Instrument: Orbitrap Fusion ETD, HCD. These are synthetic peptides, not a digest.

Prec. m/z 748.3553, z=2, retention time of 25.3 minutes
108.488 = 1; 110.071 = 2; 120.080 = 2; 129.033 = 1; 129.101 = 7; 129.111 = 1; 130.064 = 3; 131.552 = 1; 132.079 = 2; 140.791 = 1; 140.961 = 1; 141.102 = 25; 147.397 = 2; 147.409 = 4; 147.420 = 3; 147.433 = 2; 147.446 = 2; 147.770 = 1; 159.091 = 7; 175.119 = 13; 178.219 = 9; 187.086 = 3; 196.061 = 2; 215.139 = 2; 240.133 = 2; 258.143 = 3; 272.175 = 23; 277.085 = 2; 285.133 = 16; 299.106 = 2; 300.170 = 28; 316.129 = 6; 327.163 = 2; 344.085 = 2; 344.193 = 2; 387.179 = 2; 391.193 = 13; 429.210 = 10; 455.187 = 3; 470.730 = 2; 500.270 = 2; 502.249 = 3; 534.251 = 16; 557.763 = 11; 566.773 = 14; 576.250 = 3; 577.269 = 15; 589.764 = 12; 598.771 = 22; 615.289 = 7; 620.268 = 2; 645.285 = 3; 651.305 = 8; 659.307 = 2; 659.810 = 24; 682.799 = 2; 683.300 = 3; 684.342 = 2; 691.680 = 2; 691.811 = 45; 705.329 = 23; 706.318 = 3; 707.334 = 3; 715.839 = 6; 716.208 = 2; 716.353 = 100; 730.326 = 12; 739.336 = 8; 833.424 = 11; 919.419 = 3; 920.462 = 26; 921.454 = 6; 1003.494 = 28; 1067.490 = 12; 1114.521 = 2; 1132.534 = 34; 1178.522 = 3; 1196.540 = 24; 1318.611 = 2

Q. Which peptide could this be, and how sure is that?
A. IWEM[Oxidation]SKQWSER
Est. probability: 99%
Could also be: nothing close

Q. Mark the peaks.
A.
  129.111 imm(R)
  159.091 imm(W)
  175.119 y1
  272.175 a2
  277.085 int. EM[Oxidation]
  300.170 b2
  316.129 int. WE
  344.193 int. SKQ
  391.193 y3
  429.210 b3
  502.249 y8-CH4SO++
  534.251 y8++
  566.773 y9-CH4SO++
  576.250 b4
  577.269 y4
  589.764 y9-H2O++
  598.771 y9++
  659.810 y10-CH4SO++
  682.799 y10-H2O++
  683.300 y10-NH3++
  691.811 y10++
  705.329 y5
  716.353 precursor-CH4SO++
  833.424 y6
  920.462 y7
  921.454 y7 13C
  1003.494 y8-CH4SO
  1067.490 y8
  1132.534 y9-CH4SO
  1178.522 y9-H2O
  1196.540 y9
  1318.611 y10-CH4SO

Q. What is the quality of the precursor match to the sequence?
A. The m/z should be 748.3536 in theory, so the error is +2.3 ppm.